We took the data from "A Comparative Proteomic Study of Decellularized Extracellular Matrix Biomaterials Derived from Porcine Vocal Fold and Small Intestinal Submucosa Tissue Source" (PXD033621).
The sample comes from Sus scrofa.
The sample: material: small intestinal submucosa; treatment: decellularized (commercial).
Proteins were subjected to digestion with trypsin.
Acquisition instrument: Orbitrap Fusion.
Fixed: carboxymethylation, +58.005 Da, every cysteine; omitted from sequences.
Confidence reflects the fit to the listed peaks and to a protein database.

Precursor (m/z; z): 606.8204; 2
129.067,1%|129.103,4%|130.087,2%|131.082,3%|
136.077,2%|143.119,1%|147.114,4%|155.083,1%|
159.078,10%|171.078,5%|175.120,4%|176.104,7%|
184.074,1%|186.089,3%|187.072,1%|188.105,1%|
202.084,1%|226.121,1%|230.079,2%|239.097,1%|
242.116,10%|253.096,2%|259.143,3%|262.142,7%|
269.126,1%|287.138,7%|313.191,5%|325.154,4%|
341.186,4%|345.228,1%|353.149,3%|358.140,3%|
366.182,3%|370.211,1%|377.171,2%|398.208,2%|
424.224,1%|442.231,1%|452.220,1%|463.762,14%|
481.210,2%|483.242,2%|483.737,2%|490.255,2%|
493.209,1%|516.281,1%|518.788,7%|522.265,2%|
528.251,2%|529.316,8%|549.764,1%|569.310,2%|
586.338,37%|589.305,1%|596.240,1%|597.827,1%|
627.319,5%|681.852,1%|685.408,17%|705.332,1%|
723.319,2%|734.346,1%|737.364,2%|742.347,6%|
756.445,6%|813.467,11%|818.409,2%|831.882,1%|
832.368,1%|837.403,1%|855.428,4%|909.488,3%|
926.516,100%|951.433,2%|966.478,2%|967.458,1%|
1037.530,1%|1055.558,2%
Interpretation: TGQP[Oxidation]GAVGP[Oxidation]AGIR
Estimated probability: 75%
Alternatives: n/a
What each peak is: internal-GA at 129.067, a2 at 131.082, b2 at 159.078, internal-P[Oxidation]G at 171.078, y1 at 175.120, internal-GQ at 186.089, internal-QP[Oxidation] at 242.116, a3 at 259.143, b3-H2O at 269.126, b3 at 287.138, internal-P[Oxidation]GAV at 341.186, y3 at 345.228, y8-NH3²⁺ at 370.211, internal-P[Oxidation]GAVG at 398.208, y10²⁺ at 463.762, b6 at 528.251, y5 at 529.316, y6-NH3 at 569.310, y6 at 586.338, precursor-H2O²⁺ at 597.827, b7 at 627.319, y7 at 685.408, y8 at 756.445, y9 at 813.467, y10-NH3 at 909.488, y10 at 926.516